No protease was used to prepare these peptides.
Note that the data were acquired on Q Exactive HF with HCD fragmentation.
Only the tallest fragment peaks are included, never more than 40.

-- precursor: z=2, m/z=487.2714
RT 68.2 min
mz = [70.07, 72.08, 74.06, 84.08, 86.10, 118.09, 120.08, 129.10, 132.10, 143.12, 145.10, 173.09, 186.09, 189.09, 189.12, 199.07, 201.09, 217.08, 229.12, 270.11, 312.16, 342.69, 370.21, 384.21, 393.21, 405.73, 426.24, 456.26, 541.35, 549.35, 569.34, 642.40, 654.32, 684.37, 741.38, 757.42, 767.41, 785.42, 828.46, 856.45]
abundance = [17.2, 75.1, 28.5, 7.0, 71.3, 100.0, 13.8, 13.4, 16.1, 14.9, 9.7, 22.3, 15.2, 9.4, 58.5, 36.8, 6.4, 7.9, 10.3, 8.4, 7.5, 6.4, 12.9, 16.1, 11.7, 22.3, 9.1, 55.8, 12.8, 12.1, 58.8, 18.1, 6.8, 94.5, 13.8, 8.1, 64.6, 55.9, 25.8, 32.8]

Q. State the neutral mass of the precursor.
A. (m/z − 1.00728) × 2 = 972.528 Da.

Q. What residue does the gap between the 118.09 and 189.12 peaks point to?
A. Here the gap is 71.03, a match for alanine (A) with its residue mass of 71.04.

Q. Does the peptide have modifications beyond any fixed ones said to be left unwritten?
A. None.

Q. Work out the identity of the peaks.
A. 118.09 is y1 +V | 189.12 is y2 +A | 456.26 is b4 | 569.34 is b5 +I | 684.37 is b6 +D | 342.69 is b6^2+ | 785.42 is b7 +T | 393.21 is b7^2+ | 856.45 is b8 +A | 767.41 is b7-H2O | 384.21 is b7-H2O^2+ | 541.35 is a5 | 757.42 is a7 | 828.46 is a8 | 145.10 is int TA-CO | 173.09 is int TA | 189.09 is int DT-CO | 199.07 is int DT-H2O | 217.08 is int DT | 229.12 is int ID | 72.08 is immonium V | 74.06 is immonium T | 86.10 is immonium L/I

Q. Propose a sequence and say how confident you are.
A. {"REGLIDTAV": 0.99}

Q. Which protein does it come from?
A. DNA-directed RNA polymerase II subunit RPB1 (POLR2A, P24928), residues 844 to 852.

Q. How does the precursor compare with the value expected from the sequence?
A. The theoretical m/z is 487.2693, which gives an error of +4.3 ppm.

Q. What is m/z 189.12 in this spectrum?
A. The signal at m/z 189.12 is annotated y2: the last 2 residues (AV), charge 1+.